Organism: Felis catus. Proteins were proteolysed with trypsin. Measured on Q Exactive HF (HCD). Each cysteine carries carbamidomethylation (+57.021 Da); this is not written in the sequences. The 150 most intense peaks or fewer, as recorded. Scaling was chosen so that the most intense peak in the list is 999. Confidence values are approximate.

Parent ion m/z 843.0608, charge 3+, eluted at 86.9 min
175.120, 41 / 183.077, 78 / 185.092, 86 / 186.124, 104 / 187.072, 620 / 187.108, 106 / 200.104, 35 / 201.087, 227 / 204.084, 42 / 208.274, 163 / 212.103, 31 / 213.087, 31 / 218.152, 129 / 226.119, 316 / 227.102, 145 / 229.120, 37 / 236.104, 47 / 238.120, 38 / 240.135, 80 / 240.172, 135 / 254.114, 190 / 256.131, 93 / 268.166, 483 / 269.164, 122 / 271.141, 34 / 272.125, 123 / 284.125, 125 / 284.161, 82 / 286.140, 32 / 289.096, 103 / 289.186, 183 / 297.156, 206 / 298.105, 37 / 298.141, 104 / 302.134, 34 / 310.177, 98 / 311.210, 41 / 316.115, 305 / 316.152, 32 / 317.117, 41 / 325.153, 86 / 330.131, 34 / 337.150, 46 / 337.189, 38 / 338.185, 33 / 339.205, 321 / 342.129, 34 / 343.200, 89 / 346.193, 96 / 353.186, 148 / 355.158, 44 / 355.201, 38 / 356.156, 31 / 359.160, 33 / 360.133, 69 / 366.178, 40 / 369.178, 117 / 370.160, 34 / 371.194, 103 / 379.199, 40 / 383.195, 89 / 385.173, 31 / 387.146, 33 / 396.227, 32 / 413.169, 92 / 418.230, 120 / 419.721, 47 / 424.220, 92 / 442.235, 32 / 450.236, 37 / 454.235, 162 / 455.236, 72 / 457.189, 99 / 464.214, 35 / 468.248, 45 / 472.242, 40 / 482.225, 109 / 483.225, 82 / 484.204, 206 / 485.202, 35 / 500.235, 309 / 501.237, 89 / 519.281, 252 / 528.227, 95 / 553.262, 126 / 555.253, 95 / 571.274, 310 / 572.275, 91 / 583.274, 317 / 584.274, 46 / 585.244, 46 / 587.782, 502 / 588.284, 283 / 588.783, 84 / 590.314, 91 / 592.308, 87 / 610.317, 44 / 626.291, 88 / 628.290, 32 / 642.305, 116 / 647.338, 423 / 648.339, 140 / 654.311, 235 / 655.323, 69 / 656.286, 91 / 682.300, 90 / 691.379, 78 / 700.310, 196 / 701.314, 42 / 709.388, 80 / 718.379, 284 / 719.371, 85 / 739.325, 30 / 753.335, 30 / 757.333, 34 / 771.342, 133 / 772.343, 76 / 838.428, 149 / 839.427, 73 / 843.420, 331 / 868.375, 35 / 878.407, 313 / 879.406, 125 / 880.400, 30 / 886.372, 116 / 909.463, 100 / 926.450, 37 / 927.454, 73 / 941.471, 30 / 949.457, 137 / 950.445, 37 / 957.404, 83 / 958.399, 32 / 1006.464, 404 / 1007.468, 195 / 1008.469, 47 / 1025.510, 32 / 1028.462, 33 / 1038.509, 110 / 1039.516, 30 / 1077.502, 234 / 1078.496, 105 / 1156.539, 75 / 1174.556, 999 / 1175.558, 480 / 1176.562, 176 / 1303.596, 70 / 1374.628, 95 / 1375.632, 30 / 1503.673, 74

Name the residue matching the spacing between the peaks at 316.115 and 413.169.
Delta = 97.054; match: proline (P) (residue mass 97.053).

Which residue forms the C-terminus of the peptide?
Lysine, symbol K.

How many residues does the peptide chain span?
Its length is 27 residues.

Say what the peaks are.
218.152 → y(2) +AK
289.186 → y(3) +A
418.230 → y(4) +E
519.281 → y(5) +T
590.314 → y(6) +A
647.338 → y(7) +G
718.379 → y(8) +A
878.407 → y(9) +C
1006.464 → y(11) +GA
1077.502 → y(12) +A
1174.556 → y(13) +P
587.782 → y(13) 2+
1303.596 → y(14) +E
1374.628 → y(15) +A
1503.673 → y(16) +E
187.072 → b(2) +DA
316.115 → b(3) +E
413.169 → b(4) +P
484.204 → b(5) +A
583.274 → b(6) +V
654.311 → b(7) +A
1156.539 → y(13)-H2O
298.105 → b(3)-H2O
385.173 → a(4)
183.077 → int. AE-H2O
185.092 → int. PS
187.108 → int. SV
200.104 → int. AGA
201.087 → int. AE
226.119 → int. PAG
227.102 → int. EP
229.120 → int. VE
238.120 → int. APS-H2O
254.114 → int. PSS-H2O
256.131 → int. APS
268.166 → int. PAV
272.125 → int. PSS
284.125 → int. ATE-H2O
289.096 → int. GAC
297.156 → int. PAGA
298.141 → int. AEP
302.134 → int. ATE
316.152 → int. SVE
330.131 → int. EAE
339.205 → int. PAVA
355.201 → int. VAPS
359.160 → int. GATE
360.133 → int. AGAC
369.178 → int. AEPA
371.194 → int. PSSV
457.189 → int. PAGAC
500.235 → int. PSSVE
528.227 → int. PAGACA
571.274 → int. PSSVEA
317.117 → b(3) 13C
501.237 → int. PSSVE 13C
572.275 → int. PSSVEA 13C
584.274 → b(6) 13C
588.284 → y(13) 2+ 13C
588.783 → y(13) 2+ 13C2
648.339 → y(7) 13C
879.406 → y(9) 13C
1007.468 → y(11) 13C
1008.469 → y(11) 13C2
1078.496 → y(12) 13C
1175.558 → y(13) 13C
1176.562 → y(13) 13C2
1375.632 → y(15) 13C

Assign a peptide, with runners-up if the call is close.
1) DAEPAVAPSSVEAEPAGACAGATEAAK (99%)

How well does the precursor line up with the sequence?
m/z (calc) = 843.0587; error = +2.4 ppm.

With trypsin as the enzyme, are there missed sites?
None were missed.

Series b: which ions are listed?
b2, b3, b4, b5, b6 and b7.